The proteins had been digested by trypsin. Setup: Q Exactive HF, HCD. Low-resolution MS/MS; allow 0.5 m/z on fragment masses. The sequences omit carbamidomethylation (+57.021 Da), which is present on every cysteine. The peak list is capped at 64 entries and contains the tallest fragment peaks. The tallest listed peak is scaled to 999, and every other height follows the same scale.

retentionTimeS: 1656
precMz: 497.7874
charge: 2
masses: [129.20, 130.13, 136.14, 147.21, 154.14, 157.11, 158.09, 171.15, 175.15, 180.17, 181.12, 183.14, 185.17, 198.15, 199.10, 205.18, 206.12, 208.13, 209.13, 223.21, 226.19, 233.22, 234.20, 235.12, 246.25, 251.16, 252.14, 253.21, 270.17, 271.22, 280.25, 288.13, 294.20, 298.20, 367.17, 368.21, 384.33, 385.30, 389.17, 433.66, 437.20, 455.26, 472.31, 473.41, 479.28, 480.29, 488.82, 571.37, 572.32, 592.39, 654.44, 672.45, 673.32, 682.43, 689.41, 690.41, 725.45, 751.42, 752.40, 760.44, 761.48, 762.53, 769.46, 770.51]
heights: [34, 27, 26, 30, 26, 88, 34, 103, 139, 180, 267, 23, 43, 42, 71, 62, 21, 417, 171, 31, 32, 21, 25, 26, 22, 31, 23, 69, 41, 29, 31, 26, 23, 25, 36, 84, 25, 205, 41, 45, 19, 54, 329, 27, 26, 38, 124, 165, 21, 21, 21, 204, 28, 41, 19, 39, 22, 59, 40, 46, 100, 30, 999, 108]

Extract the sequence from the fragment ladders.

The precursor appears at m/z 497.7874 with charge 2+; its neutral mass is 993.560 Da.

The y series is read from the C-terminus and starts from water plus a proton (19.018):
y1 175.15: +156.13 = R
y2 288.13: +112.98 = L/I
y3 385.30: +97.17 = P
y4 472.31: +87.01 = S
y5 571.37: +99.06 = V
y6 672.45: +101.08 = T
y7 769.46: +97.01 = P
The last y ion falls 225.11 short of MH+, which corresponds to a gap that fits K/Q + P (order open)

What the steps support is [225.11 Da]PTVSPLR; they leave the rest open. Leu and Ile weigh the same, so both are written L.

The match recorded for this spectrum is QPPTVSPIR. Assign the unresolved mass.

QP weighs 225.111, for the gap of 225.11.
Calculated mass 993.561 Da; observed 993.560 Da.

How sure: very strong
Peak identities: y7 769.46 | b2-H2O 208.13 | y4 472.31 | y3 385.30 | y6 672.45 | y5 571.37 | y1 175.15 | precursor-H2O(2+) 488.82 | y7 M+1 770.51 | y1-H2O 157.11 | y3-NH3 368.21 | y7-H2O 751.42 | y4-NH3 455.26 | a2 198.15 | y2-H2O 270.17 | b7-NH3 690.41 | b2 226.19 | y6 M+1 673.32 | y4 M+1 473.41 | y2 288.13 | y5 M+1 572.32 | y6-H2O 654.44 | b6-H2O 592.39 | b7-H2O 689.41